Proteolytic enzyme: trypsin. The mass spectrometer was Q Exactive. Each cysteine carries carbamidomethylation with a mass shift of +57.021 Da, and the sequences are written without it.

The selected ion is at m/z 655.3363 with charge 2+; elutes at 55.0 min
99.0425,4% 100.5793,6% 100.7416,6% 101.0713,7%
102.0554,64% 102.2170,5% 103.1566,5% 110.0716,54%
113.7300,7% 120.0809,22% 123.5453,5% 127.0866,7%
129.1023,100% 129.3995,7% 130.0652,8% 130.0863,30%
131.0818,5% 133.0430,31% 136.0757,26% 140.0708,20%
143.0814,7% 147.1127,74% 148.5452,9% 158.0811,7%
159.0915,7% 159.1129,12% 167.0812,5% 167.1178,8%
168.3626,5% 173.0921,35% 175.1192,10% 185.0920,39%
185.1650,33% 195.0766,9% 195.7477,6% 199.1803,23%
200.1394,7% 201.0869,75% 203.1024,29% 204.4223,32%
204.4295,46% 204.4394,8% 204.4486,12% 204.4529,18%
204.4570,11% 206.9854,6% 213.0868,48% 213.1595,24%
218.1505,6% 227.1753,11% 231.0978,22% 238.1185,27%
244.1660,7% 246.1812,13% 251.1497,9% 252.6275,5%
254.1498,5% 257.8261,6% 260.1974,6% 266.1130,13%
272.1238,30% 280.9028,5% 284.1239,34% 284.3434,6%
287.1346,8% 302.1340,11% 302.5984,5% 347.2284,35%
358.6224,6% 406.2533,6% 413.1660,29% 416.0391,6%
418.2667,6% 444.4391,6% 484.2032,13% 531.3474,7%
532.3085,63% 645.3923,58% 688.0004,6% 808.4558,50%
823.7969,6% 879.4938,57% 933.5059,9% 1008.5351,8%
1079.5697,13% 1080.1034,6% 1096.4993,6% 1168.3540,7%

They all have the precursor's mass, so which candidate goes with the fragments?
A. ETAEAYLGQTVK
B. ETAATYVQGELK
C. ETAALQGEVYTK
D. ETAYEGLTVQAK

A

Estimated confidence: 0.99
Peak assignments: 101.0713: Imm-Q; 102.0554: a1; 129.1023: y1-H2O; 130.0863: y1-NH3; 136.0757: Imm-Y; 147.1127: y1; 173.0921: internal TA; 201.0869: internal AE; 203.1024: a2; 213.0868: b2-H2O; 231.0978: b2; 246.1812: y2; 272.1238: internal AEA; 284.1239: b3-H2O; 287.1346: internal GQT; 302.1340: b3; 347.2284: y3; 413.1660: b4-H2O; 484.2032: b5-H2O; 532.3085: y5; 645.3923: y6; 808.4558: y7; 879.4938: y8; 1008.5351: y9; 1079.5697: y10